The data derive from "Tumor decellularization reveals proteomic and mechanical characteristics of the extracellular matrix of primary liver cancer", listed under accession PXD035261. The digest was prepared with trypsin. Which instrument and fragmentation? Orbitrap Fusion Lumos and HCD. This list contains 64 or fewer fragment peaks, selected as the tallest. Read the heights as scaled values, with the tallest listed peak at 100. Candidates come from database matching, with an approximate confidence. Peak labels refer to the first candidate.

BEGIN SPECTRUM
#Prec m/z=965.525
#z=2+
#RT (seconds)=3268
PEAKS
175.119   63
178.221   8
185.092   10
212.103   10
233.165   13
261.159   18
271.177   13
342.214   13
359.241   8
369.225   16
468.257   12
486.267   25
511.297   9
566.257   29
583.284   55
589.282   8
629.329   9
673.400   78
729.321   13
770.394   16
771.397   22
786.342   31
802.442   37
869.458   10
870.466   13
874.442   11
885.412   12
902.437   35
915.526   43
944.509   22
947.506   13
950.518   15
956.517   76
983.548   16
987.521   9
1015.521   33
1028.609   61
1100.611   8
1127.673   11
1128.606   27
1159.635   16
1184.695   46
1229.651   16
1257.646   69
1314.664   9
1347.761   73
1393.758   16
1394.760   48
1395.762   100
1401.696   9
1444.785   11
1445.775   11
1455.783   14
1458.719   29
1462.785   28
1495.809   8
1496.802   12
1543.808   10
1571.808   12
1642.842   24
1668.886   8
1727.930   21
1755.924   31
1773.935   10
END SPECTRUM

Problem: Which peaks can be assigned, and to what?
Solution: 175.12 [y1] | 271.18 [y2-17] | 342.21 [y3-17] | 359.24 [y3] | 468.26 [b4] | 566.26 [b5-17] | 583.28 [b5] | 629.33 [b11(2+)] | 673.40 [y7] | 729.32 [b6-17] | 786.34 [b7-17] | 802.44 [y8] | 869.46 [b17-18(2+)] | 874.44 [a8] | 885.41 [b8-17] | 902.44 [b8] | 915.53 [y9] | 956.52 [precursor-18(2+)] | 987.52 [a9] | 1015.52 [b9] | 1028.61 [y10] | 1100.61 [a10] | 1127.67 [y11] | 1128.61 [b10] | 1184.70 [y12] | 1229.65 [a11] | 1257.65 [b11] | 1314.66 [b12] | 1347.76 [y13] | 1401.70 [b13] | 1444.79 [y14-18] | 1445.78 [y14-17] | 1458.72 [b14] | 1462.79 [y14] | 1543.81 [a15] | 1571.81 [b15] | 1642.84 [b16] | 1727.93 [a17] | 1755.92 [b17]

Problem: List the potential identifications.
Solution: (-17.03)-QISRDYGVLLEGSGLALR
Chance of being right: 99%

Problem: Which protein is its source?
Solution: Thioredoxin-dependent peroxide reductase, mitochondrial (PRDX3, P30048), residues 167 to 184.

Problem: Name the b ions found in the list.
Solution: b4, b5, b8, b9, b10, b11, b12, b13, b14, b15, b16 and b17.

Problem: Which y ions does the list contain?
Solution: y1, y3, y7, y8, y9, y10, y11, y12, y13 and y14.

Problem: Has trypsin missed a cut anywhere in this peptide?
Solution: n = 1; after R4.